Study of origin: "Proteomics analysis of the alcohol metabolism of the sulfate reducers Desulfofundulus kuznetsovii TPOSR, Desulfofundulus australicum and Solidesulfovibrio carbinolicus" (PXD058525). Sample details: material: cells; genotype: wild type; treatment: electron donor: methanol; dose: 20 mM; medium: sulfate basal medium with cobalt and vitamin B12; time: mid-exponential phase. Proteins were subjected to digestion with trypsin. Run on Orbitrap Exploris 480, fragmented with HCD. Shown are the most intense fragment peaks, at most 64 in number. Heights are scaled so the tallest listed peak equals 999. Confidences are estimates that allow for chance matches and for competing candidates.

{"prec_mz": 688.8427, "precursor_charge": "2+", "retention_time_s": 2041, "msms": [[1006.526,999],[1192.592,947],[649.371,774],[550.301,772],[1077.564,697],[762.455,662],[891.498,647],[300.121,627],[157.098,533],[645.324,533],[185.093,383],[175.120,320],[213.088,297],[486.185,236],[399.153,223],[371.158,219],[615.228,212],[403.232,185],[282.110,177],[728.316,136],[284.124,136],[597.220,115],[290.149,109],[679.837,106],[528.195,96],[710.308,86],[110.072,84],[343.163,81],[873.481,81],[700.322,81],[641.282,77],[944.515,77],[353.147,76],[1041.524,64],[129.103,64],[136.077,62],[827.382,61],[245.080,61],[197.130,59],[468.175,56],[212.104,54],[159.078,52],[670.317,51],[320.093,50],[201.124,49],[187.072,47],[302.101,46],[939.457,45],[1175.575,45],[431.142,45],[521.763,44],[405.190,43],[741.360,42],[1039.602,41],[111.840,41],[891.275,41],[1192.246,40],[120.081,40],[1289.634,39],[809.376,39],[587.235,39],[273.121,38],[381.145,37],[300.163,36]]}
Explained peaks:
175.120: y1
290.149: y2
403.232: y3
550.301: y4
649.371: y5
762.455: y6
891.498: y7
1006.526: y8
1077.564: y9
1192.592: y10
1289.634: y11
645.324: y11 2+
185.093: b2
300.121: b3
371.158: b4
486.185: b5
615.228: b6
728.316: b7
827.382: b8
273.121: y2-NH3
873.481: y7-H2O
282.110: b3-H2O
353.147: b4-H2O
468.175: b5-H2O
597.220: b6-H2O
710.308: b7-H2O
809.376: b8-H2O
157.098: a2
343.163: a4
587.235: a6
700.322: a7
679.837: p-H2O 2+
159.078: DA-CO internal
187.072: DA internal
213.088: PD internal
245.080: DE internal
284.124: PDA internal
302.101: DAD internal
399.153: PDAD internal
431.142: DADE internal
528.195: PDADE internal
641.282: PDADEL internal
120.081: imm. F
Leading candidate: SPDADELVFLDR
Reliability: 99%
Modifications: none
Formula: C60H93N15O22
Calculated monoisotopic mass: 1375.6620 Da
Mass error: +6.5 ppm
Explained intensity: 91%
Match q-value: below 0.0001